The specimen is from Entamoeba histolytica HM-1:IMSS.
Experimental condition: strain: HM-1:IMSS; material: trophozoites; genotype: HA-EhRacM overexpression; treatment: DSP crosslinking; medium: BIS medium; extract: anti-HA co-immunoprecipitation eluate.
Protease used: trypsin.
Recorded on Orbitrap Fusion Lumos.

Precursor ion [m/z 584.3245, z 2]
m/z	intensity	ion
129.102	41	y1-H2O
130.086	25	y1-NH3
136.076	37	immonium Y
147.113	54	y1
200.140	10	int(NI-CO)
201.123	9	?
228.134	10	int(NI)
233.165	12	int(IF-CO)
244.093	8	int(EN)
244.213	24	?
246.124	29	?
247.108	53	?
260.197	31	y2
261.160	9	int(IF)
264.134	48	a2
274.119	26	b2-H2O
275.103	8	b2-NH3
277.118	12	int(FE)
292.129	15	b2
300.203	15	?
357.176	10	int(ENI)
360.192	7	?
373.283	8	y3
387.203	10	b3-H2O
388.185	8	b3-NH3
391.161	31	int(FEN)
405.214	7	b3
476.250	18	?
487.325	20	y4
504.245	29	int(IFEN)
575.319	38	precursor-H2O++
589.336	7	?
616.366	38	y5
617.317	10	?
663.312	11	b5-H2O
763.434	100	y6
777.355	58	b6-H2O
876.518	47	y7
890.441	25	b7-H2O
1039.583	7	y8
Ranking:
  QYIFENILK, firm
Monoisotopic mass: 1166.6336 Da
Explained intensity: 82%
Bond coverage: 8 of 8
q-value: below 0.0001
Species: Entamoeba histolytica
Stretches of unproven order: none